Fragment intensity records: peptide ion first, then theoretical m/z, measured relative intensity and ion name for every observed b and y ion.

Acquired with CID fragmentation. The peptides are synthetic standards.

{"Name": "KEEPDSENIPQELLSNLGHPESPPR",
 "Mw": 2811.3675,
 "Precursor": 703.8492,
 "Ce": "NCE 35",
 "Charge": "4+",
 "moz": [387.187, 410.209, 438.720, 456.257, 465.196, 495.262, 521.738, 552.283, 570.264, 585.299, 590.976, 595.799, 628.671, 634.294, 652.341, 666.685, 682.352, 686.299, 708.883, 709.699, 755.357, 773.405, 809.403, 811.899, 815.342, 837.434, 847.742, 855.415, 876.432, 885.960, 895.431, 912.437, 929.385, 942.502, 968.979, 997.489, 999.524, 1042.469],
 "height": [1, 3, 3, 1, 2, 1, 7, 4, 1, 4, 100, 11, 3, 1, 10, 1, 5, 2, 3, 2, 10, 7, 5, 11, 2, 4, 1, 7, 1, 53, 1, 2, 7, 1, 4, 3, 1, 20],
 "ann": ["b3", "y7^2", "y8^2", "y4", "b8^2", "y9^2", "b9^2", "y10^2", "b10^2", "y5", "y16^3", "y11^2", "y17^3", "b11^2", "y12^2", "y18^3", "y6", "b6", "y13^2", "y19^3", "b13^2", "y14^2", "y22^3", "b14^2", "b7", "y15^2", "b23^3", "b15^2", "y8", "y16^2", "y24^3", "b16^2", "b8", "y17^2", "b17^2", "b18^2", "y18^2", "b9"]}

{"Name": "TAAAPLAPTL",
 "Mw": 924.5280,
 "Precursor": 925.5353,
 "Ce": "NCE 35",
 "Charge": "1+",
 "moz": [330.202, 401.239, 525.303, 596.340, 611.376, 682.413, 693.393, 753.451, 794.441],
 "height": [9, 6, 19, 100, 75, 18, 6, 5, 24],
 "ann": ["y3", "y4", "b6", "b7", "y6", "y7", "b8", "y8", "b9"]}

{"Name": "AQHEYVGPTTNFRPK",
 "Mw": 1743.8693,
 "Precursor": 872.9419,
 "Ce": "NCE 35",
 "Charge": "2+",
 "moz": [337.162, 400.267, 466.204, 547.335, 599.778, 629.268, 640.343, 661.378, 704.865, 728.336, 751.363, 762.426, 773.394, 785.358, 799.889, 837.423, 863.473, 960.526, 983.458, 1017.548, 1084.506, 1116.616, 1198.549, 1279.679, 1345.617, 1408.722, 1501.718, 1545.781],
 "height": [4, 3, 15, 3, 2, 23, 2, 6, 5, 53, 12, 6, 65, 18, 1, 5, 20, 35, 3, 100, 1, 36, 2, 33, 4, 14, 5, 3],
 "ann": ["b3", "y3", "b4", "y4", "b11^2", "b5", "y11^2", "y5", "y12^2", "b6", "b13^2", "y6", "y13^2", "b7", "b14^2", "y14^2", "y7", "y8", "b9", "y9", "b10", "y10", "b11", "y11", "b12", "y12", "b13", "y13"]}

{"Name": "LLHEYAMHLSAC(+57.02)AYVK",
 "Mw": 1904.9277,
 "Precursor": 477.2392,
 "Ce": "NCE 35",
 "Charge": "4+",
 "moz": [147.113, 182.621, 205.126, 227.175, 240.644, 246.181, 247.142, 320.660, 328.674, 364.234, 370.192, 393.860, 399.694, 409.245, 417.539, 422.882, 429.713, 456.236, 471.893, 493.277, 498.242, 524.766, 554.784, 560.594, 587.281, 590.286, 598.300, 625.805, 633.819, 640.312, 707.336, 711.349, 713.834, 749.352, 798.381, 830.884, 840.387],
 "height": [6, 3, 3, 3, 6, 13, 6, 19, 3, 6, 6, 10, 23, 55, 3, 10, 65, 13, 10, 3, 19, 3, 19, 23, 6, 13, 100, 29, 39, 13, 10, 3, 45, 23, 6, 10, 6],
 "ann": ["y1", "b3^2", "y3^2", "b2", "y4^2", "y2", "b4^2", "y5^2", "b5^2", "b3", "b9^3", "y10^3", "y7^2", "y3", "y11^3", "b11^3", "b7^2", "y8^2", "y12^3", "b4", "b8^2", "y9^2", "b9^2", "y14^3", "b15^3", "y10^2", "b10^2", "y11^2", "b11^2", "y5", "y12^2", "y6", "b12^2", "b13^2", "y7", "b14^2", "y14^2"]}

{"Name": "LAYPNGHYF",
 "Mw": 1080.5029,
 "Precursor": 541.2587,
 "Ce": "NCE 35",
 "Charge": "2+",
 "moz": [166.086, 185.128, 319.140, 329.150, 348.192, 367.666, 377.188, 445.245, 449.198, 458.719, 466.208, 484.717, 523.230, 559.287, 637.273, 734.326, 753.368, 897.389, 916.431, 968.426],
 "height": [5, 10, 1, 3, 22, 4, 1, 4, 100, 22, 2, 4, 32, 2, 2, 92, 3, 28, 4, 3],
 "ann": ["y1", "b2", "y5^2", "y2", "b3", "y6^2", "b7^2", "b4", "y7^2", "b8^2", "y3", "y8^2", "y4", "b5", "y5", "y6", "b7", "y7", "b8", "y8"]}

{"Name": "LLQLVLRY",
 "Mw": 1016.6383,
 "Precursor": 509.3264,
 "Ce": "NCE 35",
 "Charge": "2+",
 "moz": [182.081, 227.175, 338.182, 355.234, 396.242, 418.789, 451.266, 452.784, 468.318, 550.335, 567.386, 663.419, 680.471, 791.477, 836.572, 904.561],
 "height": [19, 18, 29, 27, 41, 100, 45, 3, 19, 35, 29, 37, 15, 45, 55, 2],
 "ann": ["y1", "b2", "y2", "b3", "y6^2", "b7^2", "y3", "y7^2", "b4", "y4", "b5", "y5", "b6", "y6", "b7", "y7"]}

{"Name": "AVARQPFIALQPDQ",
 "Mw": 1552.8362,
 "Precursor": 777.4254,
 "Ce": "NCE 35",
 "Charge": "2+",
 "moz": [262.103, 359.156, 398.251, 487.215, 526.310, 534.322, 598.351, 600.299, 623.362, 646.877, 656.854, 671.336, 692.373, 704.391, 741.907, 770.431, 883.515, 954.552, 1028.541, 1067.636, 1156.600, 1195.695, 1407.774],
 "height": [4, 50, 1, 15, 5, 3, 6, 5, 1, 2, 2, 18, 3, 12, 2, 4, 28, 10, 5, 35, 2, 100, 2],
 "ann": ["y2", "y3", "b4", "y4", "b5", "b10^2", "b11^2", "y5", "b6", "b12^2", "y11^2", "y6", "y12^2", "b13^2", "y13^2", "b7", "b8", "b9", "y9", "b10", "y10", "b11", "b13"]}

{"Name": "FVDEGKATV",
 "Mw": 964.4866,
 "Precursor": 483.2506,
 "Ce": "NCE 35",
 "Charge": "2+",
 "moz": [219.134, 247.144, 360.182, 362.171, 409.716, 418.266, 424.711, 475.287, 491.214, 548.235, 604.330, 676.330, 719.357, 747.367, 818.425, 848.415],
 "height": [43, 34, 4, 9, 6, 3, 8, 15, 2, 1, 7, 2, 100, 4, 2, 13],
 "ann": ["y2", "b2", "y7^2", "b3", "y8^2", "y4", "b8^2", "y5", "b4", "b5", "y6", "b6", "y7", "b7", "y8", "b8"]}

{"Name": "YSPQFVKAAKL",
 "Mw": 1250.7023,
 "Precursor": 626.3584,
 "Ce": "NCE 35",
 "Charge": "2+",
 "moz": [251.103, 260.197, 402.271, 425.727, 452.784, 476.214, 501.311, 530.366, 544.827, 560.811, 722.351, 776.503, 850.446, 904.561, 921.483, 992.520, 1001.614],
 "height": [2, 2, 2, 1, 1, 1, 100, 6, 9, 7, 3, 12, 1, 2, 1, 8, 8],
 "ann": ["b2", "y2", "y4", "b7^2", "y8^2", "b4", "y9^2", "y5", "y10^2", "b10^2", "b6", "y7", "b7", "y8", "b8", "b9", "y9"]}

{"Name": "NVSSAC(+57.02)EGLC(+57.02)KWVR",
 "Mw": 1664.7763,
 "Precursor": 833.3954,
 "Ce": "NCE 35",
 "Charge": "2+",
 "moz": [274.187, 459.220, 460.267, 524.274, 588.362, 604.289, 619.250, 639.808, 683.324, 696.805, 726.840, 748.392, 776.374, 805.315, 861.476, 918.399, 1047.540, 1078.429, 1206.524, 1207.571, 1278.608, 1365.640, 1392.604, 1452.672, 1491.672],
 "height": [3, 2, 18, 1, 11, 9, 2, 11, 22, 1, 100, 26, 15, 4, 7, 47, 17, 3, 4, 28, 13, 12, 6, 22, 7],
 "ann": ["y2", "b5", "y3", "y8^2", "y4", "y9^2", "b6", "y10^2", "y11^2", "b12^2", "y12^2", "y5", "y13^2", "b8", "y6", "b9", "y8", "b10", "b11", "y9", "y10", "y11", "b12", "y12", "b13"]}

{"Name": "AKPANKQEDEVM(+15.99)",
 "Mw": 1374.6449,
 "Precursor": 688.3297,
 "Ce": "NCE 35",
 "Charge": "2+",
 "moz": [200.139, 265.122, 394.164, 491.751, 509.191, 556.273, 588.764, 605.807, 610.367, 638.234, 652.811, 867.468, 894.387, 982.495, 1008.430, 1079.467, 1111.538, 1176.520, 1210.606],
 "height": [4, 4, 1, 4, 3, 13, 100, 32, 18, 11, 22, 3, 4, 3, 5, 1, 8, 46, 6],
 "ann": ["b2", "y2", "y3", "b9^2", "y4", "b10^2", "y10^2", "b11^2", "b6", "y5", "y11^2", "b8", "y7", "b9", "y8", "y9", "b10", "y10", "b11"]}

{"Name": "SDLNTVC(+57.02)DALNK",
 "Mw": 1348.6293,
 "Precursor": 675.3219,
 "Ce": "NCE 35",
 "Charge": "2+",
 "moz": [261.156, 316.150, 374.240, 410.205, 430.193, 445.277, 460.729, 517.750, 531.241, 560.304, 574.292, 630.309, 631.806, 720.334, 790.340, 819.403, 905.367, 920.451, 976.404, 1034.494, 1089.488, 1147.578, 1203.531],
 "height": [14, 7, 11, 1, 11, 10, 1, 3, 16, 17, 32, 32, 10, 100, 5, 48, 6, 36, 8, 26, 15, 3, 9],
 "ann": ["y2", "b3", "y3", "y7^2", "b4", "y4", "y8^2", "y9^2", "b5", "y5", "y10^2", "b6", "y11^2", "y6", "b7", "y7", "b8", "y8", "b9", "y9", "b10", "y10", "b11"]}